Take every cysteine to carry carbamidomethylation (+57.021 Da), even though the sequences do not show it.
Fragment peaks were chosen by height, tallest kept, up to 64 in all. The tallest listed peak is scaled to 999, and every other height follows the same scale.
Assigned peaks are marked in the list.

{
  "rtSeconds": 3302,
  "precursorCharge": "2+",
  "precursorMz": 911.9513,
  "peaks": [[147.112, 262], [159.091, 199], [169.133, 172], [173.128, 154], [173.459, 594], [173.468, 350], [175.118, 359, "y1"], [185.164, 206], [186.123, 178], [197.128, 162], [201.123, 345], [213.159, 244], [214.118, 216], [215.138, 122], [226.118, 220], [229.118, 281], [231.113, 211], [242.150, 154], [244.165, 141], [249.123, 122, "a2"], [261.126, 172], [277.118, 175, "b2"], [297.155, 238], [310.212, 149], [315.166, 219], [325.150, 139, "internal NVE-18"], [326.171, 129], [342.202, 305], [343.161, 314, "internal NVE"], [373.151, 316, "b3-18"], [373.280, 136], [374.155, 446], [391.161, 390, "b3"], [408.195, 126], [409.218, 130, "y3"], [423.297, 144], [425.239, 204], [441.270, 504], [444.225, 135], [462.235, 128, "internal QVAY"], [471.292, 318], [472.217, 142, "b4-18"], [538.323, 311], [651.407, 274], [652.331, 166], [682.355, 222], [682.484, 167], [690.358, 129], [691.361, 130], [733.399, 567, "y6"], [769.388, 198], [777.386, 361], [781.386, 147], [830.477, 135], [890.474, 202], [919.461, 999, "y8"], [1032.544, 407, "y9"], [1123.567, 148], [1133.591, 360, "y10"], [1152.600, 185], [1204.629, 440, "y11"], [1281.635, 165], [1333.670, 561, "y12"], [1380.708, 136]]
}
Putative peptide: EFNVEATIGEPQVAYR, almost certain
Precursor error: -0.9 ppm
Explained intensity: 35%
Bond coverage: 10 of 15
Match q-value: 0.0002
Order not fixed by the main ion series: E1-F2, G9-E10, P11-V13, A14-Y15

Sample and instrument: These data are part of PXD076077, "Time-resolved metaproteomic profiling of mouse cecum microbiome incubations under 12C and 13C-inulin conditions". Enzymatic digestion was performed using trypsin. Measured on Orbitrap Fusion (HCD).